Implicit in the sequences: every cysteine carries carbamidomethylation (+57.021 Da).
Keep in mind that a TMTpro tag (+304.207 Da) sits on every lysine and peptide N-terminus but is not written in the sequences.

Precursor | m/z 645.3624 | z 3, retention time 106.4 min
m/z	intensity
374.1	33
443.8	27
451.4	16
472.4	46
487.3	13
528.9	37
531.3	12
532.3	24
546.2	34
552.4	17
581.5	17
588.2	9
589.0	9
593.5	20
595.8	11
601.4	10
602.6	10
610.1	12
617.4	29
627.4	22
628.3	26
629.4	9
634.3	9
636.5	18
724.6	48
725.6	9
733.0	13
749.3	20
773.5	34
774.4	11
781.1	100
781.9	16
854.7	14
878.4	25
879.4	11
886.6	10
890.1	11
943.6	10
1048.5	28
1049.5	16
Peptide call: LLGGQIGLEDFIFAH - tentative; or LLGGQLGLEDFIFAH - tentative
These differ only by I and L, which have the same mass.
What each peak is (best match): 374.1 y3, 472.4 b7²⁺, 487.3 y4, 528.9 b8²⁺, 531.3 b2, 581.5 y10²⁺, 593.5 b9²⁺, 617.4 a4, 627.4 b4-H2O, 634.3 y5, 724.6 b11²⁺, 749.3 y6, 773.5 b5, 774.4 b5 iso1, 781.1 b12²⁺, 854.7 b13²⁺, 878.4 y7, 879.4 y7 iso1, 886.6 b6, 890.1 b14²⁺, 943.6 b7, 1048.5 y9, 1049.5 y9 iso1

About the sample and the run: The biological material was derived from Homo sapiens. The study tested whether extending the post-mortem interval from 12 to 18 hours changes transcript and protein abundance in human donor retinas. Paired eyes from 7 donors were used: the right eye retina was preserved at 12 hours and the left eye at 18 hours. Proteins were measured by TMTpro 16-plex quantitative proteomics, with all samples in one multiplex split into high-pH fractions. Sample details: material: retina (macular punch inferior to fovea); mixed in multiplex: post-mortem interval 12 h and 18 h, 7 donors; fraction: high pH fraction 31% acetonitrile. Digestion protease: trypsin. These are CID spectra acquired on Orbitrap Eclipse. Fragment tolerance: 0.5 m/z.